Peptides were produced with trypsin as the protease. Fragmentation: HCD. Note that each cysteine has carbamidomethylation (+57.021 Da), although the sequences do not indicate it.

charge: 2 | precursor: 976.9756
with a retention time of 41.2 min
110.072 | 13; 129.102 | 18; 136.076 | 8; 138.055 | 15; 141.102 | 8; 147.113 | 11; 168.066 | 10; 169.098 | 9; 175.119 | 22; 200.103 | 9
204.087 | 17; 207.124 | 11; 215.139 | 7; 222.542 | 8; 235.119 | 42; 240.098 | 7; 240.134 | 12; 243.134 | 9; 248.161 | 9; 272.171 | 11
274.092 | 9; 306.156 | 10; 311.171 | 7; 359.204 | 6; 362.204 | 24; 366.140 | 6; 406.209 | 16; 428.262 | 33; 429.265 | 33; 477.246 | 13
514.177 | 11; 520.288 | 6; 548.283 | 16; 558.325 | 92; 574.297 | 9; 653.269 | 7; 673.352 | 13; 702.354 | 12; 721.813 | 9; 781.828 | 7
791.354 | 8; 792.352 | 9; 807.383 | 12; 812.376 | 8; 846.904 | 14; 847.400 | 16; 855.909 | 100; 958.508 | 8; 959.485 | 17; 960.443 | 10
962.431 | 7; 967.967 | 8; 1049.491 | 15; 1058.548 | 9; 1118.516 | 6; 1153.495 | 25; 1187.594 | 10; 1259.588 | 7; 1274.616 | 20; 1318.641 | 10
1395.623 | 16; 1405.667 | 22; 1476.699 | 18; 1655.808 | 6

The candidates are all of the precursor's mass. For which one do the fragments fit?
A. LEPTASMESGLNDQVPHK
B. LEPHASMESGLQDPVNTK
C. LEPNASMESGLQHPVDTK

B, which is LEPHASMESGLQDPVNTK. Count of matched b and y ions: 4 for A, 16 for B and 5 for C.

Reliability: 99%
Peak annotations:
immonium H 110.072
y1-H2O 129.102
y1 147.113
int PH-CO 207.124
a2 215.139
int PH 235.119
b2 243.134
y2 248.161
int PHA 306.156
int PVN 311.171
y3 362.204
b4 477.246
a5 520.288
b5 548.283
y5 558.325
int PHASME 653.269
y6 673.352
y15 2+ 807.383
y16-H2O 2+ 846.904
y16-NH3 2+ 847.400
y16 2+ 855.909
precursor-H2O 2+ 967.967
y10 1058.548
y11 1187.594
y12 1318.641
b13 1395.623
y13 1405.667
y14 1476.699